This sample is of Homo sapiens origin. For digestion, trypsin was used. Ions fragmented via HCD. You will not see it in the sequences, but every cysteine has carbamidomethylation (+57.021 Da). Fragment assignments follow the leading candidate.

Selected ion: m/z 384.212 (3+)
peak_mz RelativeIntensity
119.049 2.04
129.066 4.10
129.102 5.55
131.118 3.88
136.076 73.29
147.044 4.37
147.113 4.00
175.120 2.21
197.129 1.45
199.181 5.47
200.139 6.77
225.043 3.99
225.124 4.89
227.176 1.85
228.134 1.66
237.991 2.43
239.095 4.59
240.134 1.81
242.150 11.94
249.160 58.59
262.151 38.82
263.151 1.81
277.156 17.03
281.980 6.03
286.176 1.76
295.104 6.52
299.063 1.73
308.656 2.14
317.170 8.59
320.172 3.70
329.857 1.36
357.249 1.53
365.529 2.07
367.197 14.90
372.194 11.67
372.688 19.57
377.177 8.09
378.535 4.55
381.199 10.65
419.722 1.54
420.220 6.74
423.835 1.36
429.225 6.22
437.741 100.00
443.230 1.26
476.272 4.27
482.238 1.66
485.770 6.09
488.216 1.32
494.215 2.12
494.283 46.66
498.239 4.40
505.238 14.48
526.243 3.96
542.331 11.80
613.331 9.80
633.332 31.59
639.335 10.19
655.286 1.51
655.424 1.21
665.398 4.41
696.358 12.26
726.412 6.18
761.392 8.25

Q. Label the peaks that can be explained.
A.
mz,ion
175.120,y1
262.151,y2
377.177,y3
505.238,y4
633.332,y5
317.170,y5²⁺
761.392,y6
381.199,y6²⁺
437.741,y7²⁺
494.283,y8²⁺
329.857,y8³⁺
277.156,b2
488.216,y4-NH3
308.656,y5-NH3²⁺
372.194,y6-H2O²⁺
372.688,y6-NH3²⁺
429.225,y7-NH3²⁺
485.770,y8-NH3²⁺
249.160,a2
378.535,prec-NH3³⁺
199.181,internal LL-CO
227.176,internal LL
242.150,internal LQ
136.076,imm Y

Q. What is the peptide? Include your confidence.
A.
1) YLLQKQDSR, very strong, 99%